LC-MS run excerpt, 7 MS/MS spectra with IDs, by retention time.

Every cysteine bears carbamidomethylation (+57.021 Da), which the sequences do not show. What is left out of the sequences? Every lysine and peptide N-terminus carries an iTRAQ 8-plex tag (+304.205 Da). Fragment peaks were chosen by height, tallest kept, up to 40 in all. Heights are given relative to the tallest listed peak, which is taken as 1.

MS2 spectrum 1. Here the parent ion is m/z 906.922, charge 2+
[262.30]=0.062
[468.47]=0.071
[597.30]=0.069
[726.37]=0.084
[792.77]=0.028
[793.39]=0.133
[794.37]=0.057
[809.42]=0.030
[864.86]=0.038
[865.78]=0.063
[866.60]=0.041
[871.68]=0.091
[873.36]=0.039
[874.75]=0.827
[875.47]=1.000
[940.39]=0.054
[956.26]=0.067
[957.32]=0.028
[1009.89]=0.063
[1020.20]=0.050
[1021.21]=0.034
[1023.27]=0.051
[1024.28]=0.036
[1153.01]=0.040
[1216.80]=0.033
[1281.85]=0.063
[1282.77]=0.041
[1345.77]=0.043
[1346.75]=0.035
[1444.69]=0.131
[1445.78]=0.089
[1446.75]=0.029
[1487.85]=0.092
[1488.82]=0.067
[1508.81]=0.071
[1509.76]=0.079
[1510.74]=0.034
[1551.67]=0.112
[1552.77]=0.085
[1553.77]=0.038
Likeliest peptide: YEEM(+15.99)FPAFTDSR
Estimated probability: 0.90
Peak assignments:
[262.30]=0.062 "y_2"
[468.47]=0.071 "b_1"
[597.30]=0.069 "b_2"
[726.37]=0.084 "b_3"
[792.77]=0.028 "unassigned"
[793.39]=0.133 "y_7"
[794.37]=0.057 "y_7+i"
[809.42]=0.030 "unassigned"
[864.86]=0.038 "unassigned"
[865.78]=0.063 "unassigned"
[866.60]=0.041 "unassigned"
[871.68]=0.091 "unassigned"
[873.36]=0.039 "b_4"
[874.75]=0.827 "unassigned"
[875.47]=1.000 "unassigned"
[940.39]=0.054 "y_8"
[956.26]=0.067 "unassigned"
[957.32]=0.028 "unassigned"
[1009.89]=0.063 "unassigned"
[1020.20]=0.050 "unassigned"
[1021.21]=0.034 "unassigned"
[1023.27]=0.051 "unassigned"
[1024.28]=0.036 "unassigned"
[1153.01]=0.040 "unassigned"
[1216.80]=0.033 "unassigned"
[1281.85]=0.063 "unassigned"
[1282.77]=0.041 "unassigned"
[1345.77]=0.043 "y_11"
[1346.75]=0.035 "y_11+i"
[1444.69]=0.131 "unassigned"
[1445.78]=0.089 "unassigned"
[1446.75]=0.029 "unassigned"
[1487.85]=0.092 "unassigned"
[1488.82]=0.067 "unassigned"
[1508.81]=0.071 "unassigned"
[1509.76]=0.079 "unassigned"
[1510.74]=0.034 "unassigned"
[1551.67]=0.112 "b_10"
[1552.77]=0.085 "b_10+i"
[1553.77]=0.038 "unassigned"

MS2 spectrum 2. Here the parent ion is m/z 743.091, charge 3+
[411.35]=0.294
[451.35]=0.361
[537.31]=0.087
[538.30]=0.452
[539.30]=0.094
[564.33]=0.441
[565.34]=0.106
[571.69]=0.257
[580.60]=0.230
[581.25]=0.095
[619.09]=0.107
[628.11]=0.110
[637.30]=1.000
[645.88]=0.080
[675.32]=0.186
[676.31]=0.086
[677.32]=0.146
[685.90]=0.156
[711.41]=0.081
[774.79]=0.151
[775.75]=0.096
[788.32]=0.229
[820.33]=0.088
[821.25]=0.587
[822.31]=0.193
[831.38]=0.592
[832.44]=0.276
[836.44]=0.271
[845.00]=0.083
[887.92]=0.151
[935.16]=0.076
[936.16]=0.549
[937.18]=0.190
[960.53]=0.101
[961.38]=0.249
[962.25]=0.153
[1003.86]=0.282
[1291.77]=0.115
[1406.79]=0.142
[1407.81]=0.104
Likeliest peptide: GSLLIDSSTIDPSVSK
Estimated probability: 0.99
Peak assignments:
[411.35]=0.294 "y_5²⁺"
[451.35]=0.361 "y_1"
[537.31]=0.087 "unassigned"
[538.30]=0.452 "y_2"
[539.30]=0.094 "unassigned"
[564.33]=0.441 "unassigned"
[565.34]=0.106 "unassigned"
[571.69]=0.257 "unassigned"
[580.60]=0.230 "unassigned"
[581.25]=0.095 "unassigned"
[619.09]=0.107 "unassigned"
[628.11]=0.110 "unassigned"
[637.30]=1.000 "y_3"
[645.88]=0.080 "unassigned"
[675.32]=0.186 "b_4"
[676.31]=0.086 "b_4+i"
[677.32]=0.146 "unassigned"
[685.90]=0.156 "unassigned"
[711.41]=0.081 "y_11-H2O²⁺"
[774.79]=0.151 "unassigned"
[775.75]=0.096 "unassigned"
[788.32]=0.229 "b_5"
[820.33]=0.088 "unassigned"
[821.25]=0.587 "y_5"
[822.31]=0.193 "y_5+i"
[831.38]=0.592 "unassigned"
[832.44]=0.276 "unassigned"
[836.44]=0.271 "b_14-H2O²⁺"
[845.00]=0.083 "unassigned"
[887.92]=0.151 "unassigned"
[935.16]=0.076 "unassigned"
[936.16]=0.549 "y_6"
[937.18]=0.190 "y_6+i"
[960.53]=0.101 "unassigned"
[961.38]=0.249 "unassigned"
[962.25]=0.153 "unassigned"
[1003.86]=0.282 "unassigned"
[1291.77]=0.115 "b_10"
[1406.79]=0.142 "b_11"
[1407.81]=0.104 "b_11+i"

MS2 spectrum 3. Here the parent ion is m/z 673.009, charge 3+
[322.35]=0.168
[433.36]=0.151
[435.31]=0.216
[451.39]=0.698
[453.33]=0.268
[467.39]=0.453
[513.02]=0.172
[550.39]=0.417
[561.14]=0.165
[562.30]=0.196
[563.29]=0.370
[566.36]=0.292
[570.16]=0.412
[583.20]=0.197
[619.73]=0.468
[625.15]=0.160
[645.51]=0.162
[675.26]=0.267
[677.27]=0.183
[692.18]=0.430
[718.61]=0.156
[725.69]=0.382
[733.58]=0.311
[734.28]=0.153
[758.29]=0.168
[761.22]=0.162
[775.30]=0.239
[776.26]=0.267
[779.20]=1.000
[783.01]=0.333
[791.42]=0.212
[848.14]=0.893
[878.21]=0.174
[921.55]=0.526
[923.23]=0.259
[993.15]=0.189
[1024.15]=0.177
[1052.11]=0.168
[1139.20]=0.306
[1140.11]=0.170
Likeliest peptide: QEITFTDVSEQLM(+15.99)R
Estimated probability: 0.99
Peak assignments:
[322.35]=0.168 "unassigned"
[433.36]=0.151 "b_1"
[435.31]=0.216 "y_3"
[451.39]=0.698 "unassigned"
[453.33]=0.268 "unassigned"
[467.39]=0.453 "unassigned"
[513.02]=0.172 "unassigned"
[550.39]=0.417 "unassigned"
[561.14]=0.165 "b_7-H2O²⁺"
[562.30]=0.196 "b_2"
[563.29]=0.370 "y_4"
[566.36]=0.292 "unassigned"
[570.16]=0.412 "b_7²⁺"
[583.20]=0.197 "unassigned"
[619.73]=0.468 "b_8²⁺"
[625.15]=0.160 "unassigned"
[645.51]=0.162 "unassigned"
[675.26]=0.267 "b_3"
[677.27]=0.183 "unassigned"
[692.18]=0.430 "y_5"
[718.61]=0.156 "unassigned"
[725.69]=0.382 "unassigned"
[733.58]=0.311 "unassigned"
[734.28]=0.153 "unassigned"
[758.29]=0.168 "b_4-H2O"
[761.22]=0.162 "y_6-H2O"
[775.30]=0.239 "unassigned"
[776.26]=0.267 "b_4"
[779.20]=1.000 "y_6"
[783.01]=0.333 "b_11-H2O²⁺"
[791.42]=0.212 "unassigned"
[848.14]=0.893 "b_12²⁺"
[878.21]=0.174 "y_7"
[921.55]=0.526 "b_13²⁺"
[923.23]=0.259 "b_5"
[993.15]=0.189 "y_8"
[1024.15]=0.177 "unassigned"
[1052.11]=0.168 "unassigned"
[1139.20]=0.306 "b_7"
[1140.11]=0.170 "b_7+i"

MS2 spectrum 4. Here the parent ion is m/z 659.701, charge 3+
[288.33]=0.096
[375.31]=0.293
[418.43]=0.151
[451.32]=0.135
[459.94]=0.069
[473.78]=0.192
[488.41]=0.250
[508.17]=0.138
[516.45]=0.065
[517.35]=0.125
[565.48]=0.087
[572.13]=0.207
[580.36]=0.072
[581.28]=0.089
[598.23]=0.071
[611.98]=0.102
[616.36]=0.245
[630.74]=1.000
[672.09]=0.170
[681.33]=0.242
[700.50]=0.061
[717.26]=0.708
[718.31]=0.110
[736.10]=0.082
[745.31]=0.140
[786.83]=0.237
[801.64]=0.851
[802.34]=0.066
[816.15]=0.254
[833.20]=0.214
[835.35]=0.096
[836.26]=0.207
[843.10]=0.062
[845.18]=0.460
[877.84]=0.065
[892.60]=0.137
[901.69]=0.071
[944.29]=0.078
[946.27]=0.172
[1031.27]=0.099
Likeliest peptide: IDGQDISQVTQISLR
Estimated probability: 0.99
Peak assignments:
[288.33]=0.096 "y_2"
[375.31]=0.293 "y_3"
[418.43]=0.151 "unassigned"
[451.32]=0.135 "unassigned"
[459.94]=0.069 "unassigned"
[473.78]=0.192 "b_6²⁺"
[488.41]=0.250 "y_4"
[508.17]=0.138 "unassigned"
[516.45]=0.065 "y_9²⁺"
[517.35]=0.125 "b_7²⁺"
[565.48]=0.087 "unassigned"
[572.13]=0.207 "b_3-H2O or b_8-H2O²⁺"
[580.36]=0.072 "unassigned"
[581.28]=0.089 "b_8²⁺"
[598.23]=0.071 "y_5-H2O"
[611.98]=0.102 "unassigned"
[616.36]=0.245 "y_5"
[630.74]=1.000 "b_9²⁺ or y_11²⁺"
[672.09]=0.170 "unassigned"
[681.33]=0.242 "b_10²⁺"
[700.50]=0.061 "unassigned"
[717.26]=0.708 "y_6"
[718.31]=0.110 "unassigned"
[736.10]=0.082 "unassigned"
[745.31]=0.140 "b_11²⁺"
[786.83]=0.237 "unassigned"
[801.64]=0.851 "b_12²⁺"
[802.34]=0.066 "unassigned"
[816.15]=0.254 "y_7 or b_5-NH3"
[833.20]=0.214 "b_5"
[835.35]=0.096 "unassigned"
[836.26]=0.207 "unassigned"
[843.10]=0.062 "unassigned"
[845.18]=0.460 "b_13²⁺"
[877.84]=0.065 "unassigned"
[892.60]=0.137 "unassigned"
[901.69]=0.071 "b_14²⁺"
[944.29]=0.078 "y_8"
[946.27]=0.172 "b_6"
[1031.27]=0.099 "y_9"

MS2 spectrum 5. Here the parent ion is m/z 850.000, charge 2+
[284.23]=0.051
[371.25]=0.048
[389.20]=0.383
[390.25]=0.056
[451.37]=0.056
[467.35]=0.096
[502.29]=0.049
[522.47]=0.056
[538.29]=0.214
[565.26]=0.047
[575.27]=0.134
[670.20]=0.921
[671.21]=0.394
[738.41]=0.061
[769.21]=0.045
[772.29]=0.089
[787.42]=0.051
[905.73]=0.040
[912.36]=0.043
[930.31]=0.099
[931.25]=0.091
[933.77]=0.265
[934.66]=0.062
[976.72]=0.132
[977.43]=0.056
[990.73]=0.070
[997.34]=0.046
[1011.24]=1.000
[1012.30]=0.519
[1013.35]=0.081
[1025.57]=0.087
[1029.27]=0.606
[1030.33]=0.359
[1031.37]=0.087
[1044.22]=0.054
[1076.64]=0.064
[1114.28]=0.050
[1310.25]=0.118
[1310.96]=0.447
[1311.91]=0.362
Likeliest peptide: LVAALASVPALPGES
Estimated probability: 0.90
Peak assignments:
[284.23]=0.051 "unassigned"
[371.25]=0.048 "unassigned"
[389.20]=0.383 "y_4"
[390.25]=0.056 "unassigned"
[451.37]=0.056 "unassigned"
[467.35]=0.096 "unassigned"
[502.29]=0.049 "y_5"
[522.47]=0.056 "unassigned"
[538.29]=0.214 "unassigned"
[565.26]=0.047 "unassigned"
[575.27]=0.134 "unassigned"
[670.20]=0.921 "y_7"
[671.21]=0.394 "y_7+i"
[738.41]=0.061 "unassigned"
[769.21]=0.045 "y_8"
[772.29]=0.089 "b_5"
[787.42]=0.051 "unassigned"
[905.73]=0.040 "unassigned"
[912.36]=0.043 "b_7-H2O"
[930.31]=0.099 "b_7"
[931.25]=0.091 "unassigned"
[933.77]=0.265 "unassigned"
[934.66]=0.062 "unassigned"
[976.72]=0.132 "unassigned"
[977.43]=0.056 "unassigned"
[990.73]=0.070 "unassigned"
[997.34]=0.046 "unassigned"
[1011.24]=1.000 "unassigned"
[1012.30]=0.519 "unassigned"
[1013.35]=0.081 "unassigned"
[1025.57]=0.087 "unassigned"
[1029.27]=0.606 "b_8"
[1030.33]=0.359 "b_8+i"
[1031.37]=0.087 "unassigned"
[1044.22]=0.054 "unassigned"
[1076.64]=0.064 "unassigned"
[1114.28]=0.050 "unassigned"
[1310.25]=0.118 "unassigned"
[1310.96]=0.447 "b_11"
[1311.91]=0.362 "b_11+i"

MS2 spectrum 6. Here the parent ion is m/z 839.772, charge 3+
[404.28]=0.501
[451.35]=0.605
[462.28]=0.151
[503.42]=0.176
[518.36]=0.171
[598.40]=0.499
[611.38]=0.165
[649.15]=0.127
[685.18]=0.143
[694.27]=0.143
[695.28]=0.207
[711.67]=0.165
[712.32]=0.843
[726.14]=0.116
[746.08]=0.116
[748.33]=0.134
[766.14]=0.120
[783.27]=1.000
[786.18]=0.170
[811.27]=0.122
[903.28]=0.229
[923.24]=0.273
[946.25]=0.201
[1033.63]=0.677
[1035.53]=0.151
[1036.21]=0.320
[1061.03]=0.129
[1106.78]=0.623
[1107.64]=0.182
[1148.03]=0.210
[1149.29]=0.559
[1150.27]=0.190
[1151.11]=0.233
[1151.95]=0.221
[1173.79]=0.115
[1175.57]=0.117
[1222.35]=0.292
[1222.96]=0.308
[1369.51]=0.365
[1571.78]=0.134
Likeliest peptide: VVQEYIDAFSDYANFK
Estimated probability: 0.99
Peak assignments:
[404.28]=0.501 "b_1"
[451.35]=0.605 "y_1"
[462.28]=0.151 "b_5²⁺"
[503.42]=0.176 "b_2"
[518.36]=0.171 "unassigned"
[598.40]=0.499 "y_2"
[611.38]=0.165 "unassigned"
[649.15]=0.127 "unassigned"
[685.18]=0.143 "b_9²⁺"
[694.27]=0.143 "y_3-H2O"
[695.28]=0.207 "y_3-NH3"
[711.67]=0.165 "unassigned"
[712.32]=0.843 "y_3"
[726.14]=0.116 "unassigned"
[746.08]=0.116 "unassigned"
[748.33]=0.134 "unassigned"
[766.14]=0.120 "unassigned"
[783.27]=1.000 "y_4"
[786.18]=0.170 "b_11²⁺"
[811.27]=0.122 "unassigned"
[903.28]=0.229 "b_13²⁺"
[923.24]=0.273 "b_5"
[946.25]=0.201 "y_5"
[1033.63]=0.677 "b_15²⁺"
[1035.53]=0.151 "unassigned"
[1036.21]=0.320 "b_6"
[1061.03]=0.129 "unassigned"
[1106.78]=0.623 "unassigned"
[1107.64]=0.182 "unassigned"
[1148.03]=0.210 "unassigned"
[1149.29]=0.559 "unassigned"
[1150.27]=0.190 "unassigned"
[1151.11]=0.233 "unassigned"
[1151.95]=0.221 "unassigned"
[1173.79]=0.115 "unassigned"
[1175.57]=0.117 "unassigned"
[1222.35]=0.292 "b_8"
[1222.96]=0.308 "unassigned"
[1369.51]=0.365 "b_9"
[1571.78]=0.134 "b_11"

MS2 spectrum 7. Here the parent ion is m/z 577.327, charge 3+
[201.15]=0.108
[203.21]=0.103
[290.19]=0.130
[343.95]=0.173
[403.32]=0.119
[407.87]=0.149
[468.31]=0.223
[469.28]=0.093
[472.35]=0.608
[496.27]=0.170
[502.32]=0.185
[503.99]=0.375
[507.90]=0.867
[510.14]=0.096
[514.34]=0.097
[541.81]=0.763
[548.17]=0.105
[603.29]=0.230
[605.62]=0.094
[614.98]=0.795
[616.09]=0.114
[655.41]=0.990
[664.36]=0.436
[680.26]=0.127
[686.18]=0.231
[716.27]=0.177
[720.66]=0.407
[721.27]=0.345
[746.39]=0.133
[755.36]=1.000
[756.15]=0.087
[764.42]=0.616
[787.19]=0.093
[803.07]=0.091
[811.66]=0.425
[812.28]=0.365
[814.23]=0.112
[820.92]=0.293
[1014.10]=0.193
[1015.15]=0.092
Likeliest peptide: YFAQEALTVLSLA
Estimated probability: 0.99
Peak assignments:
[201.15]=0.108 "unassigned"
[203.21]=0.103 "y_2"
[290.19]=0.130 "y_3"
[343.95]=0.173 "unassigned"
[403.32]=0.119 "y_4"
[407.87]=0.149 "unassigned"
[468.31]=0.223 "b_1"
[469.28]=0.093 "b_1+i"
[472.35]=0.608 "b_5²⁺"
[496.27]=0.170 "unassigned"
[502.32]=0.185 "y_5"
[503.99]=0.375 "unassigned"
[507.90]=0.867 "b_6²⁺"
[510.14]=0.096 "unassigned"
[514.34]=0.097 "unassigned"
[541.81]=0.763 "unassigned"
[548.17]=0.105 "unassigned"
[603.29]=0.230 "y_6"
[605.62]=0.094 "b_8-H2O²⁺"
[614.98]=0.795 "b_8²⁺"
[616.09]=0.114 "unassigned"
[655.41]=0.990 "b_9-H2O²⁺"
[664.36]=0.436 "b_9²⁺"
[680.26]=0.127 "unassigned"
[686.18]=0.231 "b_3"
[716.27]=0.177 "y_7"
[720.66]=0.407 "b_10²⁺"
[721.27]=0.345 "unassigned"
[746.39]=0.133 "unassigned"
[755.36]=1.000 "b_11-H2O²⁺"
[756.15]=0.087 "unassigned"
[764.42]=0.616 "b_11²⁺"
[787.19]=0.093 "y_8"
[803.07]=0.091 "unassigned"
[811.66]=0.425 "unassigned"
[812.28]=0.365 "unassigned"
[814.23]=0.112 "b_4"
[820.92]=0.293 "b_12²⁺"
[1014.10]=0.193 "unassigned"
[1015.15]=0.092 "unassigned"

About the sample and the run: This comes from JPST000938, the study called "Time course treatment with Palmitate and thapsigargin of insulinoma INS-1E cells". The material is from Rattus rattus. Sample conditions: material: INS-1E insulinoma cells; strain: INS-1E. Cleavage enzyme: trypsin. The mass spectrometer used was LTQ Orbitrap Velos, with CID as the fragmentation method. The fragment scans are low resolution (about ±0.5 m/z).